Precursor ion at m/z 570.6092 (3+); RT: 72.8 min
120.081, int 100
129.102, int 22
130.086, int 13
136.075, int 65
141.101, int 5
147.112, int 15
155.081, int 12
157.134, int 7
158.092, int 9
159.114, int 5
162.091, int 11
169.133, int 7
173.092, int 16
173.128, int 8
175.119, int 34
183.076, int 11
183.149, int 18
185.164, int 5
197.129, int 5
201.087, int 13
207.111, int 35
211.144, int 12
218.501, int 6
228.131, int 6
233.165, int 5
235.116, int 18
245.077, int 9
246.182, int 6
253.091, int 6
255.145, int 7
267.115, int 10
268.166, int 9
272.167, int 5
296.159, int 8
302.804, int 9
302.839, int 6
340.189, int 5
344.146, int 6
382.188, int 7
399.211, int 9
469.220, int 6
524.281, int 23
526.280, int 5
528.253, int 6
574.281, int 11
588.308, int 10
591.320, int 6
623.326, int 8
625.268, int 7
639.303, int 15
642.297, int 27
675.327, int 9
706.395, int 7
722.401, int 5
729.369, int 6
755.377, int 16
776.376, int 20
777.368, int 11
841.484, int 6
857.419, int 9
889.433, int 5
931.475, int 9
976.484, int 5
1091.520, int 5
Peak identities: 175.119: y1+ +R, 524.281: y4+ +YVS, 639.303: y5+ +D, 776.376: y6+ +H, 976.484: y8+ +SI, 1091.520: y9+ +D, 755.377: y13++, 201.087: b2+ +EA, 158.092: y1-NH3+, 183.076: b2-H2O+, 296.159: b3-H2O+, 173.092: a2+, 136.075: imm. Y
Shortlist:
- EAIAYADSIHDYVSR (prob. 99%)
Modified residues: none
Elemental formula: C75H112N20O26
Error: +0.1 ppm
Matched intensity: 30%
Bonds covered: 7 of 14
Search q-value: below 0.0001
Protein match: Bacterioferritin (bfr, B4F1I2)
Residues: 103-117
Measured neutral mass: 1708.806 Da
Stretches of unproven order: E1-A2, I3-A6, S8-I9, Y12-S14

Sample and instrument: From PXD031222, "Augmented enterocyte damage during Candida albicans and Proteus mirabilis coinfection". Species in the dataset: Candida albicans and Proteus mirabilis HI4320. The study asks why coinfection of enterocytes with Candida albicans and Proteus mirabilis causes more host cell damage than either microbe alone. For proteomics, P. mirabilis was grown in plain cell culture medium (KBM) or in Candida-conditioned KBM (CCM) for 5 h. Bacterial pellets (proteome) and supernatants (secretome) were analysed to compare hemolysin HpmA abundance. Sample conditions: strain: HI4320; medium: KBM cell culture medium; treatment: none (unconditioned medium); time: 5 h. Proteolysis was carried out with trypsin. The instrument used was Q Exactive HF.